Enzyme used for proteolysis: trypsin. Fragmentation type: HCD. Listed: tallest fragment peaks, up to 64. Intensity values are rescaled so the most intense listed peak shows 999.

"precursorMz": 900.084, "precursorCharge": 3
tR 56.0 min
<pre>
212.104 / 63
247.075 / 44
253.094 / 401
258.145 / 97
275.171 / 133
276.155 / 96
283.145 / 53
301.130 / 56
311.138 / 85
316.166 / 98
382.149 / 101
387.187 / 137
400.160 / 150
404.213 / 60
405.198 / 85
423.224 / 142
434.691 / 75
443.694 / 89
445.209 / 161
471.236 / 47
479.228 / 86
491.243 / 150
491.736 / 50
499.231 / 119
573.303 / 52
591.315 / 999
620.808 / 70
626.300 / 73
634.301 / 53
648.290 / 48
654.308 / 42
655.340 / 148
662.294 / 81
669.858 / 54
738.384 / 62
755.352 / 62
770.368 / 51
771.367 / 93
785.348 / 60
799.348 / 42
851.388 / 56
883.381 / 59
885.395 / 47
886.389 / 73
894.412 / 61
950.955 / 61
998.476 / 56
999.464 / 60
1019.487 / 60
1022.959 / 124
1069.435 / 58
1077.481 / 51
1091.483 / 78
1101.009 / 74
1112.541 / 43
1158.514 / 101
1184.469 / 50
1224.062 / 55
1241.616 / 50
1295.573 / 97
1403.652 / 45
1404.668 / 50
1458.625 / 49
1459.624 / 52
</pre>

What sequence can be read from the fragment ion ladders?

With a charge of 3+, the precursor at m/z 900.084 amounts to 2697.230 Da as a neutral molecule.

y series, C-terminal residue first, counted from water plus a proton (19.018):
y2 276.155: +257.137 = maybe E + K, or R + T; order not shown
y3 405.198: +129.043 = E
y5 655.340: +250.142 = maybe H + L/I; order not shown
y6 770.368: +115.028 = D
y7 885.395: +115.027 = D
y8 998.476: +113.081 = L/I
y9 1158.514: +160.038 = C(+57.02)
y10 1295.573: +137.059 = H
y11 1458.625: +163.052 = Y
From: last y ion; to: whole peptide (MH+); difference: 1239.61 = a gap (residues unknown)

b series from the N-terminal end, starting value H+ (1.007):
b2 253.094: +252.087 = maybe D + H; order not shown
b3 400.160: +147.066 = F
b4 499.231: +99.071 = V
b5 662.294: +163.063 = Y
b6 799.348: +137.054 = H
b7 886.389: +87.041 = S
b8 999.464: +113.075 = L/I
b9 1112.541: +113.077 = L/I
b11 1403.652: +291.111 = maybe Q + Y; order not shown

The complement of y 1458.625 lies 128.08 from b 1112.541: Q

These singly charged ions give only part of the sequence: [gap 252.087]FVYHSLLQYHC[+57.0215]LDD[gap 250.142]E[gap 257.137]. I and L are not distinguished.

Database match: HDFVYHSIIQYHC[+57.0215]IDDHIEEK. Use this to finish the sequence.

HD weighs 252.086, for the gap of 252.087.
HI weighs 250.143, for the gap of 250.142.
EK weighs 257.138, for the gap of 257.137.
Whole peptide: calculated 2697.228 Da, measured 2697.230.

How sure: very high, 99%
Assignments: [(253.094, "b2+"), (258.145, "y2-H2O+"), (276.155, "y2+"), (301.130, "YH internal"), (382.149, "b3-H2O+"), (387.187, "y3-H2O+"), (400.160, "b3+"), (405.198, "y3+"), (434.691, "b7-H2O++"), (443.694, "b7++"), (471.236, "a4+"), (499.231, "b4+"), (620.808, "b10++"), (634.301, "a5+"), (648.290, "y10++"), (655.340, "y5+"), (662.294, "b5+"), (770.368, "y6+"), (785.348, "y12-NH3++"), (799.348, "b6+"), (885.395, "y7+"), (886.389, "b7+"), (894.412, "precursor-NH3+++"), (998.476, "y8+"), (999.464, "b8+"), (1091.483, "y17-H2O++"), (1112.541, "b9+"), (1158.514, "y9+"), (1295.573, "y10+"), (1403.652, "b11+"), (1458.625, "y11+"), (1459.624, "y11+ iso1")]